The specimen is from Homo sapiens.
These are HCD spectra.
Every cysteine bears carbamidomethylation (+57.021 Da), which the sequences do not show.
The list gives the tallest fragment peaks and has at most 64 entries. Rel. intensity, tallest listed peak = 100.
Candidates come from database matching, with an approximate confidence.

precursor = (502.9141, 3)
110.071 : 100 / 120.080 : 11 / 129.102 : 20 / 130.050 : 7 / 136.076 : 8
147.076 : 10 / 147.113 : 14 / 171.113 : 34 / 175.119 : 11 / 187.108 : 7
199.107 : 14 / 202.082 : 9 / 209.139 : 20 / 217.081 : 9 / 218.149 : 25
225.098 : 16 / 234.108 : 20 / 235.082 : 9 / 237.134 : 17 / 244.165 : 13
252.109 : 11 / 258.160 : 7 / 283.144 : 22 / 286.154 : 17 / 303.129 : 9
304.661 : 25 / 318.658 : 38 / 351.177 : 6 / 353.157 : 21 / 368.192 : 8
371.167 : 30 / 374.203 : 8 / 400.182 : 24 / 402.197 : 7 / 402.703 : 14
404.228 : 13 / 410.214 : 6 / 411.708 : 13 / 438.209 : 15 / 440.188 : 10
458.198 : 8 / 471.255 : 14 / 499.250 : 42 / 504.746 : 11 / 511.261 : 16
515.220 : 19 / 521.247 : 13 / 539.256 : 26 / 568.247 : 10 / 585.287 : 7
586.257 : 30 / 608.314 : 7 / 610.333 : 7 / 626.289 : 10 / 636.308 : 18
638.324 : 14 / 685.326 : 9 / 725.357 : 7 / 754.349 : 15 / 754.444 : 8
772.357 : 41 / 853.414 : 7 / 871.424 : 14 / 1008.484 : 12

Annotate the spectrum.
147.076 (y1 +Q), 234.108 (y2 +S), 371.167 (y3 +H), 458.198 (y4 +S), 515.220 (y5 +G), 586.257 (y6 +A), 685.326 (y7 +V), 772.357 (y8 +S), 871.424 (y9 +V), 1008.484 (y10 +H), 504.746 (y10 2+), 199.107 (b2 +PT), 400.182 (b4 +SN), 499.250 (b5 +V), 636.308 (b6 +H), 318.658 (b6 2+), 368.192 (b7 2+ +V), 411.708 (b8 2+ +S), 130.050 (y1-NH3), 217.081 (y2-NH3), 353.157 (y3-H2O), 440.188 (y4-H2O), 568.247 (y6-H2O), 754.349 (y8-H2O), 853.414 (y9-H2O), 402.703 (b8-H2O 2+), 171.113 (a2), 471.255 (a5), 608.314 (a6), 187.108 (internal-VS), 202.082 (internal-SN), 209.139 (internal-VH-CO), 225.098 (internal-SH), 237.134 (internal-VH), 303.129 (internal-TSN), 351.177 (internal-NVH), 402.197 (internal-TSNV), 438.209 (internal-SNVH), 110.071 (H immonium)

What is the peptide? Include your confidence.
PTSNVHVSVAGSHSQ (0.99)

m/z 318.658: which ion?
The ion observed at m/z 318.658 is b6 2+. It represents the first 6 residues (PTSNVH), charge 2+.

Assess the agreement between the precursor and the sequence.
That is an error of -1.2 ppm, since the calculated m/z is 502.9147.

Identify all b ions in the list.
b2, b4, b5, b6, b7 and b8.

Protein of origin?
Perforin-1 (PRF1, P14222), residues 139 to 153.